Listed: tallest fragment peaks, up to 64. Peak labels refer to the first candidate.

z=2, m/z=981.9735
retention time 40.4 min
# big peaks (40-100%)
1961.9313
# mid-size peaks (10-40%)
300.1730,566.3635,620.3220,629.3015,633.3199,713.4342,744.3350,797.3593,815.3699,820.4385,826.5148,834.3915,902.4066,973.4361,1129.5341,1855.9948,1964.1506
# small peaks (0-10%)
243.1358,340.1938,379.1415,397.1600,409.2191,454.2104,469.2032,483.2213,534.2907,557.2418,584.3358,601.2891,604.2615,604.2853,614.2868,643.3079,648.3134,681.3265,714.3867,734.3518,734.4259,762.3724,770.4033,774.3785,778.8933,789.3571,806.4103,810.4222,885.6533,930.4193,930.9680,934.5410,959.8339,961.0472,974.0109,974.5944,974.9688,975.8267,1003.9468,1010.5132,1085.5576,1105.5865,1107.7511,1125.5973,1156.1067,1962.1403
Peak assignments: 300.1730 = b2, 409.2191 = y3, 620.3220 = a5, 629.3015 = y5, 648.3134 = b5, 744.3350 = y6, 797.3593 = y7-H2O, 815.3699 = y7, 834.3915 = b6, 902.4066 = y8, 930.4193 = b8-H2O, 973.4361 = precursor-NH3 2+, 1129.5341 = y11
Top candidate: LWSNFWGGLSADGYYAR [99%]
PTMs: none
Molecular formula: C93H123N23O25
Precursor error: +13.4 ppm
Share of listed intensity explained: 31%
Backbone bonds with an ion: 8 of 16
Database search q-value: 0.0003
Measured neutral mass: 1961.932 Da

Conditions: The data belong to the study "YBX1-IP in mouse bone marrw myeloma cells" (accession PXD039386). The biological source of the sample is Mus musculus. Sample conditions: material: bone marrow myeloma cells; treatment: immunoprecipitation with anti-YBX1 antibody; extract: YBX1 immunoprecipitate, in-gel trypsin digest. Enzyme used for proteolysis: trypsin. Setup: Q Exactive HF, CID.